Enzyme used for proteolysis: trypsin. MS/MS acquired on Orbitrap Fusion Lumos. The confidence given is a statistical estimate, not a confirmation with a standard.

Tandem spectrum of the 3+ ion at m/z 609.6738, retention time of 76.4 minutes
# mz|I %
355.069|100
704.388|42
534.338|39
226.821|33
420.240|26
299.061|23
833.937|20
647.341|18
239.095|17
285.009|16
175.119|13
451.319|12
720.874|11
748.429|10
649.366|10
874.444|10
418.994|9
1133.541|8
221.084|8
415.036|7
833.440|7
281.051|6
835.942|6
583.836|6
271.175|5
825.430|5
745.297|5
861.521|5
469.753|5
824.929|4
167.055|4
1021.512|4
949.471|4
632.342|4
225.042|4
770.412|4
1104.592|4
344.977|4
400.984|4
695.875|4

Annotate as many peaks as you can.
175.119,y1
534.338,y4
649.366,y5
748.429,y6
861.521,y7
704.388,y11++
420.240,b1
647.341,b8++
720.874,b9++
770.412,b10++
271.175,y2-NH3
632.342,y5-NH3
695.875,y11-NH3++
949.471,b5-NH3

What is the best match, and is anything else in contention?
(+304.21)-DFRNEIVN(+0.98)FVLR
Confidence: 0.99
Other possibilities: none

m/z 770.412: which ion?
Ion: b10++. m/z: 770.412. Corresponds to the first 10 residues (DFRNEIVNFV), charge 2+.

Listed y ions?
y1, y4, y5, y6, y7 and y11.